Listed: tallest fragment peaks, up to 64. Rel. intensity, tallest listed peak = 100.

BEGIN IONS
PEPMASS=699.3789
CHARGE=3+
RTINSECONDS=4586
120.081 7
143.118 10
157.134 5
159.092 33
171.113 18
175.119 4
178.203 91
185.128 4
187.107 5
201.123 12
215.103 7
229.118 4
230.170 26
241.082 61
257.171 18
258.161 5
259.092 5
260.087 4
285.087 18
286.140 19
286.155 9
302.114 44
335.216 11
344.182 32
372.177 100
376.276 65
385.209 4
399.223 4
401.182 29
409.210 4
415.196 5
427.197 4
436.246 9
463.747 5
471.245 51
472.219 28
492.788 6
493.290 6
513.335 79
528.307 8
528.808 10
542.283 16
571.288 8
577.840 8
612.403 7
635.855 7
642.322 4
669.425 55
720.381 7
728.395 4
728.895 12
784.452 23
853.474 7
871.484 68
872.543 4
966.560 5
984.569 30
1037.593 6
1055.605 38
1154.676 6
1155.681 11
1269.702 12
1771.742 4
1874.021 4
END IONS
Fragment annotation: 376.276 [y1], 513.335 [y2], 257.171 [y2(2+)], 612.403 [y3], 669.425 [y4], 335.216 [y4(2+)], 784.452 [y5], 871.484 [y6], 436.246 [y6(2+)], 984.569 [y7], 492.788 [y7(2+)], 1055.605 [y8], 528.307 [y8(2+)], 1154.676 [y9], 577.840 [y9(2+)], 1269.702 [y10], 728.395 [y11(2+)], 259.092 [b2], 372.177 [b3], 471.245 [b4], 542.283 [b5], 853.474 [y6-18], 966.560 [y7-18], 1037.593 [y8-18], 241.082 [b2-18], 344.182 [a3], 143.118 [int VA-28], 157.134 [int AL-28], 171.113 [int VA], 185.128 [int AL], 187.107 [int DV-28], 201.123 [int LS], 215.103 [int DV], 229.118 [int DL], 258.161 [int VW-28], 260.087 [int SDG], 286.140 [int DVA], 286.155 [int VW], 302.114 [int WD], 399.223 [int DLVA], 401.182 [int VWD], 472.219 [int AVWD], 159.092 [immonium W], 230.170 [whole tag], 493.290 [y7(2+) iso1], 528.808 [y8(2+) iso1]
Candidate: [Acetyl]-TDLVAVWDVALSDGVHK[TMT6plex]
Reliability: very strong, 99%
Chemical formula: C92[13C]4H151N22[15N]O29; Monoisotopic mass: 2095.1153 Da; Error: -0.2 ppm; Explained intensity: 83%; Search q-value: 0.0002; Protein: Fas apoptotic inhibitory molecule 1 (Faim, Q9WUD8); Protein positions: 2-18

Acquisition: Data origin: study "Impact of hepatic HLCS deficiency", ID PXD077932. The biological source of the sample is Mus musculus. The sample: run type: fraction series; material: liver; genotype: Hlcs floxed; time: 24 h fasted; tmt mix: eGFP-injected control and iCre-injected Hlcs liver knockout; fraction: 2. Proteolysis was carried out with trypsin. Instrument = Orbitrap Fusion Lumos; fragmentation = HCD.